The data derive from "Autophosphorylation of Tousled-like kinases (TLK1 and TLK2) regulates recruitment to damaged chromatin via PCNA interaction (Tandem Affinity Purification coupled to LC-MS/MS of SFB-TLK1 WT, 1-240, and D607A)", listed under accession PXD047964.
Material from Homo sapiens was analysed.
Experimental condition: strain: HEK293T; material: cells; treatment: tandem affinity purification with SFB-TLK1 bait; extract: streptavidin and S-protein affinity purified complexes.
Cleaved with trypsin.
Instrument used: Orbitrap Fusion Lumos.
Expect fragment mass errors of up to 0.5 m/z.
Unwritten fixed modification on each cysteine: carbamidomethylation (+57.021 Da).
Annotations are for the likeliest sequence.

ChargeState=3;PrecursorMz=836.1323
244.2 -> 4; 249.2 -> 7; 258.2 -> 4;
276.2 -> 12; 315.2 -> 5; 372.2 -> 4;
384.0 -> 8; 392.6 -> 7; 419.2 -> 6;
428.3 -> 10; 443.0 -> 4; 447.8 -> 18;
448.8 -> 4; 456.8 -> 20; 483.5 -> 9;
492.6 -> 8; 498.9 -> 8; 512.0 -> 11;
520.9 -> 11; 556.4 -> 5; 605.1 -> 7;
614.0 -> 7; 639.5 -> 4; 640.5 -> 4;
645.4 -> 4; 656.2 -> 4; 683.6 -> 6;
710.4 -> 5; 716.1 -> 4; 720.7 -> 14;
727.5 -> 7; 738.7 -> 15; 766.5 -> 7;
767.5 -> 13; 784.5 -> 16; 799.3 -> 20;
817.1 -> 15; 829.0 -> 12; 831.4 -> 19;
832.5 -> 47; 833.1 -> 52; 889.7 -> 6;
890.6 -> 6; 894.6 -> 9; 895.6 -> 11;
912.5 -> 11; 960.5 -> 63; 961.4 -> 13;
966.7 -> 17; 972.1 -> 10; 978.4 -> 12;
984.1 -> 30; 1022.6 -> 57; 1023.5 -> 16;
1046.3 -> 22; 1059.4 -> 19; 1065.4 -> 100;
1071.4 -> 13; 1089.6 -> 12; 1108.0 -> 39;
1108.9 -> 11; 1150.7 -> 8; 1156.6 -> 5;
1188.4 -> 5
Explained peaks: no assignments
Candidate sequences: no reliable match
Precursor neutral mass: 2505.375 Da